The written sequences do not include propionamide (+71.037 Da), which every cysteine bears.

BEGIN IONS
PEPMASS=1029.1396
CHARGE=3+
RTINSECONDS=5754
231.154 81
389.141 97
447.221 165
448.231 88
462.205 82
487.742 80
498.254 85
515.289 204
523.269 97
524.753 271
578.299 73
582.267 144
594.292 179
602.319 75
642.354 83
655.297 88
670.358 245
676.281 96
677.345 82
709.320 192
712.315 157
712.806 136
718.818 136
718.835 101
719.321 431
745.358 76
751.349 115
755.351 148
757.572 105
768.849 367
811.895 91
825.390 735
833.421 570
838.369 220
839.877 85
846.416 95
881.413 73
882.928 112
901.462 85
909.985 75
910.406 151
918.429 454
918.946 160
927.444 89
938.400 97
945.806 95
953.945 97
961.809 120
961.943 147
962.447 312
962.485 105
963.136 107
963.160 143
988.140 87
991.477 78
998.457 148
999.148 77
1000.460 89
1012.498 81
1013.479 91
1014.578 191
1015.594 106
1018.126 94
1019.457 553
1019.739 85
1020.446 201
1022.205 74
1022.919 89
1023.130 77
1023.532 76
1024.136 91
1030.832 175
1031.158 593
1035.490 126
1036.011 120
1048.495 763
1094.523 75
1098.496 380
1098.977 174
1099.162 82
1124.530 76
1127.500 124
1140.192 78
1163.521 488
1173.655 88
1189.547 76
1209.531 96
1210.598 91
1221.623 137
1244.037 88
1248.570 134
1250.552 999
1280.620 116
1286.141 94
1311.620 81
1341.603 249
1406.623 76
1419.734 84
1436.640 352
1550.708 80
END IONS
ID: FKEPPAYGPM(ox)CDILWSDPLEDFGNEK (99%)
Formula: C140H201N31O44S2
Theoretical neutral mass: 3084.3885 Da
Precursor error: +2.7 ppm
Explained intensity: 48%
From protein: Protein phosphatase 3 catalytic subunit alpha (PPP3CA, Q08209)
Residues: 218-243
Stretches of unproven order: F1-P5, P9-D12, P18-L19, G23-K26
Peak labels:
447.22	y4+
594.29	y5+ +F
709.32	y6+ +D
838.37	y7+ +E
1048.50	y9+ +PL
524.75	y9++
1163.52	y10+ +D
582.27	y10++
1250.55	y11+ +S
1436.64	y12+ +W
718.82	y12++
1098.50	y18++
1244.04	y21++ +AYG
670.36	b6+
833.42	b7+ +Y
712.32	b12++
768.85	b13++ +I
825.39	b14++ +L
918.43	b15++ +W
961.94	b16++ +S
1019.46	b17++ +D
1124.53	b19++ +PL
1023.13	p-H2O+++
962.45	b16++ iso1

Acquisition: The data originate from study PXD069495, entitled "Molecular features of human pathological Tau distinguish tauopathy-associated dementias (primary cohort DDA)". Source species: Homo sapiens. Recorded for this sample: material: cerebral cortex; clinical group: chronic traumatic encephalopathy; extract: sarkosyl-insoluble fraction. Cleaved with trypsin. Instrument for these spectra: timsTOF Pro.